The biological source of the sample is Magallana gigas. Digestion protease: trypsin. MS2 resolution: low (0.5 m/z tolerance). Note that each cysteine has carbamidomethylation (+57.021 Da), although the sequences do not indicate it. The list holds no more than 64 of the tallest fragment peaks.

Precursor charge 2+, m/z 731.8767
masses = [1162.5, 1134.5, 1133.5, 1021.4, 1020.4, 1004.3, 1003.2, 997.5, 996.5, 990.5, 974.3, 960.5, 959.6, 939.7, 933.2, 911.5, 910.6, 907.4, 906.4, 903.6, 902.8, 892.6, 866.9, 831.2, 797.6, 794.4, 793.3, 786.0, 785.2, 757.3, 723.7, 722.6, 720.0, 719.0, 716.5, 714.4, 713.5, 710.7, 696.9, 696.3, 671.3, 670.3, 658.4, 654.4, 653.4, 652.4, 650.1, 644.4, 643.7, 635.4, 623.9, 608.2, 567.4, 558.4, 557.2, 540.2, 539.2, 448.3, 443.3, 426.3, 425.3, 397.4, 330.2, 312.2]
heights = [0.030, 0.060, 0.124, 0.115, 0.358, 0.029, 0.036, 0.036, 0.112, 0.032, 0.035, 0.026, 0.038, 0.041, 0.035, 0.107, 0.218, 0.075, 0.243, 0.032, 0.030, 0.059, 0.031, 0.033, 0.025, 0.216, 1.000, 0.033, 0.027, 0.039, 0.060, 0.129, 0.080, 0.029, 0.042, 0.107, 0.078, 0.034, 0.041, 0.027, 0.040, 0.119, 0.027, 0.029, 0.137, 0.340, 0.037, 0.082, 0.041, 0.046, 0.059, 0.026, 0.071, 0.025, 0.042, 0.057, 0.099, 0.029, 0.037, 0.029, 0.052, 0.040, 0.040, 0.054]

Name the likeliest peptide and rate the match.
ESIINLPETMTSK (0.99)

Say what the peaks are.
{"y6": 696.3, "y7 +P": 793.3, "y8 +L": 906.4, "y9 +N": 1020.4, "y10 +I": 1133.5, "b3 +ESI": 330.2, "b4 +I": 443.3, "b5 +N": 557.2, "b6 +L": 670.3, "b3-H2O": 312.2, "b4-H2O": 425.3, "b5-H2O": 539.2, "b6-H2O": 652.4, "precursor-H2O^2+": 722.6, "b6-H2O isotope": 653.4, "b6 isotope": 671.3, "y7 isotope": 794.4, "y8 isotope": 907.4, "y9 isotope": 1021.4, "y10 isotope": 1134.5}

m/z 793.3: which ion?
The signal at m/z 793.3 is annotated y7: the last 7 residues (PETMTSK), charge 1+.

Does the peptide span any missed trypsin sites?
Zero missed sites.